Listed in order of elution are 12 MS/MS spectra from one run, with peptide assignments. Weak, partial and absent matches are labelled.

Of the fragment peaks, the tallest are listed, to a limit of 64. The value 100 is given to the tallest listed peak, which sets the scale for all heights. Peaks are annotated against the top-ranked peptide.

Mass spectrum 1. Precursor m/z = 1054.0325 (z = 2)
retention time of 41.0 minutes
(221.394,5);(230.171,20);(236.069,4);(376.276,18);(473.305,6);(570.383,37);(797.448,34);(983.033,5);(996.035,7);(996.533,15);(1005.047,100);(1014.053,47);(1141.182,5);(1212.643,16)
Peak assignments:
m/z 376.28: y1
m/z 570.38: y3
m/z 1212.64: y11
m/z 473.31: b2
m/z 797.45: b6-H3PO4
m/z 1005.05: precursor-H3PO4(2+)
m/z 230.17: intact tag
Likeliest peptide: (+229.16)-SRSPGT(+79.97)PAGEGSGSPPK(+229.16), probability 50% or (+229.16)-SRS(+79.97)PGTPAGEGSGSPPK(+229.16), probability 35% or another sequence or form, probability 15%

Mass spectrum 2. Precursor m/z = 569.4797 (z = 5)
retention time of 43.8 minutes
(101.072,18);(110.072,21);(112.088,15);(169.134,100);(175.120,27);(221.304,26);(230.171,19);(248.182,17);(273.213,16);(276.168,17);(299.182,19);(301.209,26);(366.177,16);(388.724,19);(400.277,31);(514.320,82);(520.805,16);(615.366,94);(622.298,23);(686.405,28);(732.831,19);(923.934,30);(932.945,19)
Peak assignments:
m/z 175.12: y1
m/z 276.17: y2
m/z 301.21: b1
m/z 400.28: b2
m/z 514.32: b3
m/z 615.37: b4
m/z 686.41: b5
m/z 273.21: a1
m/z 101.07: imm(Q)
m/z 110.07: imm(H)
m/z 112.09: imm(R-NH3)
m/z 230.17: intact tag
Likeliest peptide: (+229.16)-AVNTAPVPGQT(+79.97)PHDESDRRTETR, probability 50% or (+229.16)-AVNTAPVPGQTPHDES(+79.97)DRRTETR, probability 20% or (+229.16)-AVNTAPVPGQTPHDESDRRT(+79.97)ETR, probability 10% or another sequence or form, probability 20%

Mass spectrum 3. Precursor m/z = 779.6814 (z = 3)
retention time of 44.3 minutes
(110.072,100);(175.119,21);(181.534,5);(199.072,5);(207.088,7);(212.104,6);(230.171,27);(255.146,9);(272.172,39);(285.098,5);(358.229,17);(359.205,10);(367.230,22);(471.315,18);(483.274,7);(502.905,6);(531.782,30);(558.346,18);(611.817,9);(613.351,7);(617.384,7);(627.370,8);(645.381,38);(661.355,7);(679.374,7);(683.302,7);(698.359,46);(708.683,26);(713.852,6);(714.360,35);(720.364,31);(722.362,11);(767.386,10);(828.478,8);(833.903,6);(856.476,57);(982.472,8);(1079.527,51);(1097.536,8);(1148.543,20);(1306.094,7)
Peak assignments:
m/z 175.12: y1
m/z 272.17: y2
m/z 359.21: y3
m/z 698.36: y6
m/z 358.23: b1
m/z 471.32: b2
m/z 558.35: b3
m/z 645.38: b4
m/z 856.48: b6
m/z 255.15: y2-NH3
m/z 767.39: y7-H3PO4
m/z 982.47: y9-H3PO4
m/z 1079.53: y10-H3PO4
m/z 627.37: b4-H2O
m/z 531.78: b8-H3PO4(2+)
m/z 617.38: a4
m/z 828.48: a6
m/z 212.10: internal-PN
m/z 110.07: imm(H)
m/z 230.17: intact tag
Likeliest peptide: (+229.16)-QLSSPNHS(+79.97)PSQS(+79.97)PNQSPR, probability 95%

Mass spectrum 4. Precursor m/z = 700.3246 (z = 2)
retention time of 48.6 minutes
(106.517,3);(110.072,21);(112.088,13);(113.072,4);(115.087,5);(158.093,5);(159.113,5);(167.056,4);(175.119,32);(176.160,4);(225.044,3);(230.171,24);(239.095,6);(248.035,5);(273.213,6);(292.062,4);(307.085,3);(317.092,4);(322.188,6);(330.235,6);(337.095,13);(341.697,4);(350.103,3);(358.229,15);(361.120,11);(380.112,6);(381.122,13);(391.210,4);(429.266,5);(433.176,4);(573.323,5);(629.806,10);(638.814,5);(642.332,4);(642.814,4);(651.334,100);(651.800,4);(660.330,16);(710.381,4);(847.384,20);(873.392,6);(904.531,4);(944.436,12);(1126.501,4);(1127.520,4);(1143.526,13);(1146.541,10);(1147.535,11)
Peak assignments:
m/z 175.12: y1
m/z 322.19: y2
m/z 358.23: b1
m/z 429.27: b2
m/z 573.32: b4
m/z 710.38: b5
m/z 158.09: y1-NH3
m/z 391.21: y3-H3PO4
m/z 873.39: y8-H3PO4
m/z 944.44: y9-H3PO4
m/z 330.24: a1
m/z 651.33: precursor-H3PO4(2+)
m/z 110.07: imm(H)
m/z 112.09: imm(R-NH3)
m/z 230.17: intact tag
Likeliest peptide: (+229.16)-QAGSHSNS(+79.97)FR, probability 80% or (+229.16)-QAGSHS(+79.97)NSFR, probability 20%

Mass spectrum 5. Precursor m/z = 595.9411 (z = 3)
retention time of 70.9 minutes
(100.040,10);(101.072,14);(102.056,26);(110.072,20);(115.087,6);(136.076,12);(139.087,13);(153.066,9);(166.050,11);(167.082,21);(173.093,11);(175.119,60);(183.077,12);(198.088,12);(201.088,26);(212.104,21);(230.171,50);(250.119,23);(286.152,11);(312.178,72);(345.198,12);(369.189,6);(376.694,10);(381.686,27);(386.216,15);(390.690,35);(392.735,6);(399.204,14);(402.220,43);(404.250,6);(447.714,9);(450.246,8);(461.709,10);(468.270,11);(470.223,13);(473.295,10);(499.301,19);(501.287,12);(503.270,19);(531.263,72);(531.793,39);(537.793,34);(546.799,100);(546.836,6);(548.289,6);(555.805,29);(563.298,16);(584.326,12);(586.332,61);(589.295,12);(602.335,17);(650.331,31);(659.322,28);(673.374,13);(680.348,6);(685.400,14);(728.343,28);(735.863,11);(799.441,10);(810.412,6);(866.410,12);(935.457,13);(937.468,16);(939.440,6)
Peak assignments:
m/z 175.12: y1
m/z 563.30: y4
m/z 650.33: y5
m/z 345.20: b1
m/z 402.22: b2
m/z 531.26: b3
m/z 659.32: b4
m/z 286.15: y2-NH3
m/z 386.22: y3-CH4SO
m/z 499.30: y4-CH4SO
m/z 586.33: y5-CH4SO
m/z 685.40: y6-CH4SO
m/z 799.44: y7-CH4SO
m/z 728.34: b5-H3PO4
m/z 939.44: b7-H3PO4
m/z 503.27: a3
m/z 101.07: imm(Q)
m/z 102.06: imm(E)
m/z 230.17: intact tag
Likeliest peptide: (+229.16)-DGEQS(+79.97)PNVSLM(+15.99)QR, probability 99%

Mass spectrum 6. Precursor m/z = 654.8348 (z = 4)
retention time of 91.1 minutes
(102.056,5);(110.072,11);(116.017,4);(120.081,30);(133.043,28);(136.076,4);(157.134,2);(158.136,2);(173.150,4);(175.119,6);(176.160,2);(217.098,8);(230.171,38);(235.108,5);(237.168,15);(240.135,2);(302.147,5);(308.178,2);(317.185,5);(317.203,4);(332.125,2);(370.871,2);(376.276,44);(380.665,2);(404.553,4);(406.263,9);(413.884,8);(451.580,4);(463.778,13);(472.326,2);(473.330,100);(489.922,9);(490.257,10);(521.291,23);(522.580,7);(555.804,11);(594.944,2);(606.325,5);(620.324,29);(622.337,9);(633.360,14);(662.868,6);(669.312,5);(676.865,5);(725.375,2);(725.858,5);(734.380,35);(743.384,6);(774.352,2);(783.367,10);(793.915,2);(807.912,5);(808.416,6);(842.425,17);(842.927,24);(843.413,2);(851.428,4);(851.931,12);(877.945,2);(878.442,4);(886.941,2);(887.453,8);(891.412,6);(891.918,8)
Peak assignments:
m/z 376.28: y1
m/z 473.33: y2
m/z 237.17: y2(2+)
m/z 633.36: y3
m/z 317.19: y3(2+)
m/z 317.20: b1
m/z 406.26: b3(2+)
m/z 463.78: b4(2+)
m/z 521.29: b5(2+)
m/z 669.31: b7(2+)
m/z 725.86: b8(2+)
m/z 783.37: b9(2+)
m/z 522.58: b9(3+)
m/z 555.80: b6-H3PO4(2+)
m/z 620.32: b7-H3PO4(2+)
m/z 676.87: b8-H3PO4(2+)
m/z 734.38: b9-H3PO4(2+)
m/z 807.91: b10-H3PO4(2+)
m/z 851.43: b11-H3PO4(2+)
m/z 891.41: b11-H2O(2+)
m/z 886.94: b12-H3PO4(2+)
m/z 217.10: internal-FS-H2O
m/z 235.11: internal-FS
m/z 725.38: internal-HK(+229.16)DD
m/z 102.06: imm(E)
m/z 110.07: imm(H)
m/z 120.08: imm(F)
m/z 133.04: imm(C(cam))
m/z 230.17: intact tag
m/z 808.42: b10-H3PO4(2+) 13C
m/z 891.92: b11-H2O(2+) 13C
Likeliest peptide: (+229.16)-SHK(+229.16)DDS(+79.97)ELDFSALC(+57.02)PK(+229.16), probability 99%

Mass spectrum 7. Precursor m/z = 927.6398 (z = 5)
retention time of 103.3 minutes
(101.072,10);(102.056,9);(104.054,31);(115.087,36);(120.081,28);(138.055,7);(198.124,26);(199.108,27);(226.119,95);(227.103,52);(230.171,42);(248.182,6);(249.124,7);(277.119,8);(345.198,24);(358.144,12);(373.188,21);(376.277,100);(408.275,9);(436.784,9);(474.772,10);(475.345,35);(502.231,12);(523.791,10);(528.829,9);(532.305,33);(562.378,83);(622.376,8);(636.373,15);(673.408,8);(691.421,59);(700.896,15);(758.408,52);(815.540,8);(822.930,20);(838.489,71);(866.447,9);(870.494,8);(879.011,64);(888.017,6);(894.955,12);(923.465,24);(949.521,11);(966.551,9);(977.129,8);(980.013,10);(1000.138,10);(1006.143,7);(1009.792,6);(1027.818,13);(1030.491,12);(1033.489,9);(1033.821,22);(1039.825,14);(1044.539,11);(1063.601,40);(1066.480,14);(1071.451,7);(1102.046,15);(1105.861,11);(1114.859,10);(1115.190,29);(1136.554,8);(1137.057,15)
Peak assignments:
m/z 376.28: y1
m/z 475.35: y2
m/z 562.38: y3
m/z 691.42: y4
m/z 838.49: y5
m/z 966.55: y6
m/z 1063.60: y7
m/z 532.31: y7(2+)
m/z 345.20: b1
m/z 815.54: b3
m/z 408.28: b3(2+)
m/z 436.78: b4(2+)
m/z 528.83: b6(2+)
m/z 636.37: b8(2+)
m/z 700.90: b9(2+)
m/z 758.41: b10(2+)
m/z 822.93: b11(2+)
m/z 866.45: b12(2+)
m/z 894.96: b13(2+)
m/z 923.47: b14(2+)
m/z 980.01: b15(2+)
m/z 1044.54: b16(2+)
m/z 1102.05: b17(2+)
m/z 673.41: y4-H2O
m/z 949.52: y6-NH3
m/z 474.77: y6-H2O(2+)
m/z 523.79: y7-NH3(2+)
m/z 1136.55: b18-H3PO4(2+)
m/z 198.12: internal-PQ-CO
m/z 199.11: internal-TP
m/z 226.12: internal-PQ
m/z 227.10: internal-PE
m/z 249.12: internal-FE-CO
m/z 277.12: internal-FE
m/z 358.14: internal-PEM
m/z 373.19: internal-PQF
m/z 502.23: internal-PQFE
m/z 101.07: imm(Q)
m/z 102.06: imm(E)
m/z 104.05: imm(M)
m/z 120.08: imm(F)
m/z 230.17: intact tag
m/z 1137.06: b18-H3PO4(2+) 13C
Likeliest peptide: (+229.16)-DLK(+229.16)GPSSQEDESGGLEDS(+79.97)PDRGAC(+57.02)STPEMPQFESVK(+229.16), probability 55% or (+229.16)-DLK(+229.16)GPSSQEDESGGLEDSPDRGAC(+57.02)ST(+79.97)PEMPQFESVK(+229.16), probability 30% or (+229.16)-DLK(+229.16)GPSSQEDESGGLEDSPDRGAC(+57.02)S(+79.97)TPEMPQFESVK(+229.16), probability 10%

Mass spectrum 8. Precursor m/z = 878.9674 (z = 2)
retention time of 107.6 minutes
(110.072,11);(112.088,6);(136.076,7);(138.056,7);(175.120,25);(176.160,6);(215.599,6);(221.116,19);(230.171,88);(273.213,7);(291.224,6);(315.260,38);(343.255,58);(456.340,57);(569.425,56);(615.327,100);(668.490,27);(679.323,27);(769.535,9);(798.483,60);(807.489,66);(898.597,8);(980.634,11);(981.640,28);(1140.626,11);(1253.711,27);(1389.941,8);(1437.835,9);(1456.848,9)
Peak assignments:
m/z 175.12: y1
m/z 679.32: y5
m/z 343.26: b1
m/z 456.34: b2
m/z 569.43: b3
m/z 668.49: b4
m/z 769.54: b5
m/z 615.33: y5-CH4SO
m/z 980.63: b7-H3PO4
m/z 315.26: a1
m/z 112.09: imm(R-NH3)
m/z 136.08: imm(Y)
m/z 230.17: intact tag
Likeliest peptide: (+229.16)-ILIVTQT(+79.97)PPYM(+15.99)R, probability 95%

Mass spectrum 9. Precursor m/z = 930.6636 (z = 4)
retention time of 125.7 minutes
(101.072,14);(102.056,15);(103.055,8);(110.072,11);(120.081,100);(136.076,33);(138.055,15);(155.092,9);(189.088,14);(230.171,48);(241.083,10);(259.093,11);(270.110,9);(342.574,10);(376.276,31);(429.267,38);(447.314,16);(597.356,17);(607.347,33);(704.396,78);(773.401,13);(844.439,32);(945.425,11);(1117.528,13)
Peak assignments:
m/z 376.28: y1
m/z 447.31: y2
m/z 607.35: y3
m/z 704.40: y4
m/z 773.40: b5
m/z 844.44: b6
m/z 1117.53: b9
m/z 241.08: internal-EE-H2O
m/z 259.09: internal-EE
m/z 101.07: imm(Q)
m/z 102.06: imm(E)
m/z 120.08: imm(F)
m/z 136.08: imm(Y)
m/z 230.17: intact tag
Likeliest peptide: (+229.16)-EGTQQASEGYFSQSQEEEFAQS(+79.97)EEPC(+57.02)AK(+229.16), probability 35% or (+229.16)-EGTQQASEGYFS(+79.97)QSQEEEFAQSEEPC(+57.02)AK(+229.16), probability 20% or (+229.16)-EGTQQASEGYFSQS(+79.97)QEEEFAQSEEPC(+57.02)AK(+229.16), probability 20% or (+229.16)-EGTQQASEGY(+79.97)FSQSQEEEFAQSEEPC(+57.02)AK(+229.16), probability 10% or another sequence or form, probability 15%

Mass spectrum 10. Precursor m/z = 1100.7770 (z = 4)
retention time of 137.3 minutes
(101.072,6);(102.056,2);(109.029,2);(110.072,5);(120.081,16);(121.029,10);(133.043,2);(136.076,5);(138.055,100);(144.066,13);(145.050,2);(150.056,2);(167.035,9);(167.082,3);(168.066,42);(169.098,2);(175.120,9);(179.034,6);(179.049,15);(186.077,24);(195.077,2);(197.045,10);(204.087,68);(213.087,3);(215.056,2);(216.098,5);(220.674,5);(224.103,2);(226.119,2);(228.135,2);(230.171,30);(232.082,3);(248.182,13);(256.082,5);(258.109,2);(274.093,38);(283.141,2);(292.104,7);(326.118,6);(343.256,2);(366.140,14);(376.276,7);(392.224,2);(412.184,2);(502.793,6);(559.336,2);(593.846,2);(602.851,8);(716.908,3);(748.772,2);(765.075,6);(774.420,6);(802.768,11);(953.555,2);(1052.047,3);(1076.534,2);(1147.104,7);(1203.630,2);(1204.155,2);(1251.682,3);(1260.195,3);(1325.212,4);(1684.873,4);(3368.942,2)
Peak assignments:
m/z 179.05: y1
m/z 326.12: y2
m/z 502.79: b5(2+)
m/z 559.34: b6(2+)
m/z 602.85: b7(2+)
m/z 716.91: b9(2+)
m/z 774.42: b10(2+)
m/z 1147.10: b14(2+)
m/z 765.08: b14(3+)
m/z 802.77: b15(3+)
m/z 1260.20: b16(2+)
m/z 593.85: b7-H2O(2+)
m/z 1251.68: b16-NH3(2+)
m/z 101.07: imm(Q)
m/z 102.06: imm(E)
m/z 120.08: imm(F)
m/z 133.04: imm(C(cam))
m/z 230.17: intact tag
Likeliest peptide: (+229.16)-K(+229.16)SSENLSLDDC(+57.02)NK(+229.16)NLIEGFNS(+79.97)PGQETTLNTFC(+57.02), probability 60% or (+229.16)-K(+229.16)SSENLSLDDC(+57.02)NK(+229.16)NLIEGFNSPGQETTLNT(+79.97)FC(+57.02), probability 10% or (+229.16)-K(+229.16)SSENLSLDDC(+57.02)NK(+229.16)NLIEGFNSPGQETT(+79.97)LNTFC(+57.02), probability 10% or (+229.16)-K(+229.16)SSENLSLDDC(+57.02)NK(+229.16)NLIEGFNSPGQET(+79.97)TLNTFC(+57.02), probability 10%

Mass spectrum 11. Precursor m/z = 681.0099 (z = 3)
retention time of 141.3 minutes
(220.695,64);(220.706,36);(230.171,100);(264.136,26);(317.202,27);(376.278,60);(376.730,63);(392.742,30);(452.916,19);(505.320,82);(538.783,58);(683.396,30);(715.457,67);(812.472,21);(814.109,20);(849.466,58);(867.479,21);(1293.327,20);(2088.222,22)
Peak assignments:
m/z 376.28: y1
m/z 505.32: y2
m/z 715.46: y4
m/z 538.78: y7(2+)
m/z 317.20: b1
m/z 392.74: y5-H3PO4(2+)
m/z 683.40: b5-H3PO4
m/z 867.48: b7-H3PO4
m/z 230.17: intact tag
Likeliest peptide: (+229.16)-SPSLS(+79.97)PSPPS(+79.97)PIEK(+229.16), probability 75% or (+229.16)-SPSLSPS(+79.97)PPS(+79.97)PIEK(+229.16), probability 10% or (+229.16)-SPS(+79.97)LSPSPPS(+79.97)PIEK(+229.16), probability 10%

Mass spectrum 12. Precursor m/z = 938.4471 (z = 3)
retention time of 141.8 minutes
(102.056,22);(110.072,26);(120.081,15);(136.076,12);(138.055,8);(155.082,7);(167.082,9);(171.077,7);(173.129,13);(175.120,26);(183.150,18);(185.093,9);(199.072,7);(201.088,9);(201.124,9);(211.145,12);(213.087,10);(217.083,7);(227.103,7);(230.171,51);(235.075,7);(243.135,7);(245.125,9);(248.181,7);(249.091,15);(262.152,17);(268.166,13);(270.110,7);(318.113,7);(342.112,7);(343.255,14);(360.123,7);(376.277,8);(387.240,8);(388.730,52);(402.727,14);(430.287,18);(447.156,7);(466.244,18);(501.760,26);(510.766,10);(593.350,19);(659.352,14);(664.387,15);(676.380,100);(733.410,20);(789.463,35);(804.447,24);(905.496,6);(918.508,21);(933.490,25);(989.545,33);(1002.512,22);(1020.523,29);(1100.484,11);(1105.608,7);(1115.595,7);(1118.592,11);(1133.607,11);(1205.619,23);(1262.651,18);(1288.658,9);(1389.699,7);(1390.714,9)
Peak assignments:
m/z 175.12: y1
m/z 262.15: y2
m/z 466.24: y4
m/z 676.38: y6
m/z 789.46: y7
m/z 918.51: y8
m/z 989.55: y9
m/z 1118.59: y10
m/z 1205.62: y11
m/z 343.26: b1
m/z 430.29: b2
m/z 593.35: b3
m/z 664.39: b4
m/z 245.13: y2-NH3
m/z 659.35: y6-NH3
m/z 1288.66: y12-CH4SO
m/z 1389.70: y13-CH4SO
m/z 733.41: b5-H3PO4
m/z 804.45: b6-H3PO4
m/z 933.49: b7-H3PO4
m/z 1020.52: b8-H3PO4
m/z 1100.48: b8-H2O
m/z 1133.61: b9-H3PO4
m/z 1262.65: b10-H3PO4
m/z 173.13: internal-SL-CO
m/z 183.15: internal-LP-CO
m/z 199.07: internal-ES-H2O
m/z 201.09: internal-AE
m/z 201.12: internal-SL
m/z 211.15: internal-LP
m/z 217.08: internal-ES
m/z 235.08: internal-M(+15.99)S
m/z 243.14: internal-LE
m/z 249.09: internal-TM(+15.99)
m/z 268.17: internal-PLG
m/z 102.06: imm(E)
m/z 120.08: imm(F)
m/z 136.08: imm(Y)
m/z 230.17: intact tag
m/z 1390.71: y13-CH4SO 13C
Likeliest peptide: (+229.16)-LSYAS(+79.97)AESLETM(+15.99)SEAELPLGFSR, probability 99%

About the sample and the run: Sample origin: Mus musculus. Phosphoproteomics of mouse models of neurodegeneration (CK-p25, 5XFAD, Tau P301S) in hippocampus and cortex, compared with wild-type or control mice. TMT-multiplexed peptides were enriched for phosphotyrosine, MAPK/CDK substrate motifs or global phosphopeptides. Sample conditions: method: TMT labelled, phosphopeptide enrichment, LC-MS/MS. The proteins had been digested by trypsin. The experiment used HCD for fragmentation.